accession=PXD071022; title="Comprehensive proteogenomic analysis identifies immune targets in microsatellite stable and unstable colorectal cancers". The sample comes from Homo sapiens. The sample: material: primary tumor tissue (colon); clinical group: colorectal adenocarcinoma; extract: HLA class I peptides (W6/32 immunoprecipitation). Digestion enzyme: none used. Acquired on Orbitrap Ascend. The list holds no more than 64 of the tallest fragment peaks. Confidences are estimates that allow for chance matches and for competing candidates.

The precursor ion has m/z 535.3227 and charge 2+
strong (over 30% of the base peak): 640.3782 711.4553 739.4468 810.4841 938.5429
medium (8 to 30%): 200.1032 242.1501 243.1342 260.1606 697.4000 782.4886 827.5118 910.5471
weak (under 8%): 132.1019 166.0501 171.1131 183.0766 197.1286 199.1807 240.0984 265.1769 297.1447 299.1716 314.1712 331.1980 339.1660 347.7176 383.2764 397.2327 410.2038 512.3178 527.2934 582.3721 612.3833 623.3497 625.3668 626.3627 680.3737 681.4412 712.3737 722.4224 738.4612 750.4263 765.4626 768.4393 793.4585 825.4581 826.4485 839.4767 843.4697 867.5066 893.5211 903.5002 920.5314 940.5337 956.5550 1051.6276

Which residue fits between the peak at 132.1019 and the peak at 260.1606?
A difference of 128.0587 is observed; it matches glutamine (Q), residue mass 128.0586.

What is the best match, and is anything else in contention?
LLREQVAQL
Probability correct: 99%

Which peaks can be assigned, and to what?
- y(1), 132.1019
- y(2), 260.1606
- y(3), 331.1980
- y(7), 843.4697
- y(8), 956.5550
- b(3), 383.2764
- b(4), 512.3178
- b(5), 640.3782
- b(6), 739.4468
- b(7), 810.4841
- b(8), 938.5429
- y(2)-H2O, 242.1501
- y(2)-NH3, 243.1342
- y(3)-NH3, 314.1712
- y(7)-H2O, 825.4581
- y(7)-NH3, 826.4485
- b(5)-NH3, 623.3497
- b(6)-NH3, 722.4224
- b(7)-NH3, 793.4585
- b(7)-NH3 2+, 397.2327
- b(8)-H2O, 920.5314
- a(2), 199.1807
- a(5), 612.3833
- a(6), 711.4553
- a(7), 782.4886
- a(8), 910.5471
- int. VA, 171.1131
- int. AQ, 200.1032
- int. QVA, 299.1716
- int. LREQ, 527.2934

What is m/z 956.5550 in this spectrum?
The signal at m/z 956.5550 corresponds to y(8), namely the last 8 residues (LREQVAQL), charge 1+.

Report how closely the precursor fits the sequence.
The error is +1.6 ppm, given a calculated m/z of 535.3218.

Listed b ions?
b3, b4, b5, b6, b7 and b8.